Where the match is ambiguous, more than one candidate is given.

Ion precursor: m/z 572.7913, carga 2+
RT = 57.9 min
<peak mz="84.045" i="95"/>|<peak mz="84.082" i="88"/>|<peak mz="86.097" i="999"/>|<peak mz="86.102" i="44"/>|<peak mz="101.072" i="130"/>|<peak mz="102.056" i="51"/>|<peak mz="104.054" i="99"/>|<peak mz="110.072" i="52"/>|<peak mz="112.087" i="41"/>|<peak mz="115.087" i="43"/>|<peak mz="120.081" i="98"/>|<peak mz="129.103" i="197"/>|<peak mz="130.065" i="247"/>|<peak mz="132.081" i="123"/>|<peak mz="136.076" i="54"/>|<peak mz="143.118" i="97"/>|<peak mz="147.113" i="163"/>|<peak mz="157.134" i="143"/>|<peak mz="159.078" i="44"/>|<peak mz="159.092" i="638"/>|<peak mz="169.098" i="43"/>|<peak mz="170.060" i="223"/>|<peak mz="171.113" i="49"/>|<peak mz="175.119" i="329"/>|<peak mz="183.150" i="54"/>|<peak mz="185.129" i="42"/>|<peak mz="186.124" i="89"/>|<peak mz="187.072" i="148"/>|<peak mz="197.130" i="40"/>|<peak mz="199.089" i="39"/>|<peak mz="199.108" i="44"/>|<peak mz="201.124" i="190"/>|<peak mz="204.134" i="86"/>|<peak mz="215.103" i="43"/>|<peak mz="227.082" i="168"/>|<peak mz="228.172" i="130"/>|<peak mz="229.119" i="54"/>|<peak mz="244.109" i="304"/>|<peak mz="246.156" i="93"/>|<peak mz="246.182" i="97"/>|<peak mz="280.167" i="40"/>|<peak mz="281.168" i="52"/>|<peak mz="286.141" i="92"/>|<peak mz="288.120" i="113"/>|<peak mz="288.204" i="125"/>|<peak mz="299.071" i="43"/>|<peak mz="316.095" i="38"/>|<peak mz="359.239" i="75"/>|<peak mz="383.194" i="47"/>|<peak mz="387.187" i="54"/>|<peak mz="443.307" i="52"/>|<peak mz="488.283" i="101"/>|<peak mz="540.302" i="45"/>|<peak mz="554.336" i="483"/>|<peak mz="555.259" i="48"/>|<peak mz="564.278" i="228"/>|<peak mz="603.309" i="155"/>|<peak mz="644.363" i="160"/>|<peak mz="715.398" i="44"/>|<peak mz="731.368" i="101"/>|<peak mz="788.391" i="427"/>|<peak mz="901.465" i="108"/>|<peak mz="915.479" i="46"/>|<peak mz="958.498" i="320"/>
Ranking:
1. WGLGQDELAR (99%)
Mods: none | Formula: C50H77N15O16 | Theoretical neutral mass: 1143.5673 Da | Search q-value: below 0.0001 | Measured neutral mass: 1143.568 Da | Order taken from the database: none
Fragment annotation: 84.045 [E-H2O immonium] | 86.097 [L/I immonium] | 101.072 [Q immonium] | 102.056 [E immonium] | 112.087 [R-NH3 immonium] | 143.118 [int(GL-CO)] | 157.134 [int(LA-CO)] | 159.092 [W immonium] | 171.113 [int(GL)] | 175.119 [y1] | 185.129 [int(LA)] | 244.109 [b2] | 246.156 [y2] | 359.239 [y3] | 488.283 [y4] | 564.278 [precursor-NH3 2+] | 603.309 [y5] | 731.368 [y6] | 788.391 [y7] | 901.465 [y8] | 958.498 [y9]

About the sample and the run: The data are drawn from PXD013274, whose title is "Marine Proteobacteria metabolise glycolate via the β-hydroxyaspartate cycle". This sample is of Paracoccus denitrificans PD1222 origin. Experimental condition: strain: PD1222; material: cells; time: mid-exponential phase; extract: SDS lysate, tryptic peptides (SP3). enzyme=trypsin. Run on Q Exactive.